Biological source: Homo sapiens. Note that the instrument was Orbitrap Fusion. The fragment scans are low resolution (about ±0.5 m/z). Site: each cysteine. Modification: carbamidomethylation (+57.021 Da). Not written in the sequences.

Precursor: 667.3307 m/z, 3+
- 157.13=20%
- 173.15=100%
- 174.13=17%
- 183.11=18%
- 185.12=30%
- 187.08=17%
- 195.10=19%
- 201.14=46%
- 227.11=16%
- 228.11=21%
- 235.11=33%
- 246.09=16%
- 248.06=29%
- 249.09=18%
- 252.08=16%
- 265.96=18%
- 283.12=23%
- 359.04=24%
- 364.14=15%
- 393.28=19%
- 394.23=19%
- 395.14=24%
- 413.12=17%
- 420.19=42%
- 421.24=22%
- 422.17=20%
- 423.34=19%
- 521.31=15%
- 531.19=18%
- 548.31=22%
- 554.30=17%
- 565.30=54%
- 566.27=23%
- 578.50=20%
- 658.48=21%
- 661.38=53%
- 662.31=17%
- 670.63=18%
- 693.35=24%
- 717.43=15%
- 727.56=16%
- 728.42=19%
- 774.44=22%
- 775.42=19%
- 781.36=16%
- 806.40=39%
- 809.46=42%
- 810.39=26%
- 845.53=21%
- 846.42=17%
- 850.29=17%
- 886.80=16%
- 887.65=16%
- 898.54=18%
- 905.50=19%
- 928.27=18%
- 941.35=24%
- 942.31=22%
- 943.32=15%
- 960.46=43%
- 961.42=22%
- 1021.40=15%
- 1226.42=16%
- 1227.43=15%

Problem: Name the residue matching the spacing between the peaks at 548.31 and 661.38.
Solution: The gap amounts to 113.07; the matching residue is leucine or isoleucine (L/I) at residue mass 113.08.

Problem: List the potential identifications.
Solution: GAVTGHEECVDALLQHGAK(+8)
Confidence: very high, 99%

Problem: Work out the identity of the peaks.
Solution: {"283.12": "y3", "420.19": "y4", "548.31": "y5", "661.38": "y6", "774.44": "y7", "845.53": "y8", "960.46": "y9", "886.80": "y16²⁺", "228.11": "b3", "781.36": "b8", "941.35": "b9", "578.50": "b11²⁺", "1226.42": "b12", "662.31": "y6+i", "961.42": "y9+i", "1227.43": "b12+i"}

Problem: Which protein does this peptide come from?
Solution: Serine/threonine-protein phosphatase 6 regulatory ankyrin repeat subunit A (ANKRD28, O15084), residues 693 to 711.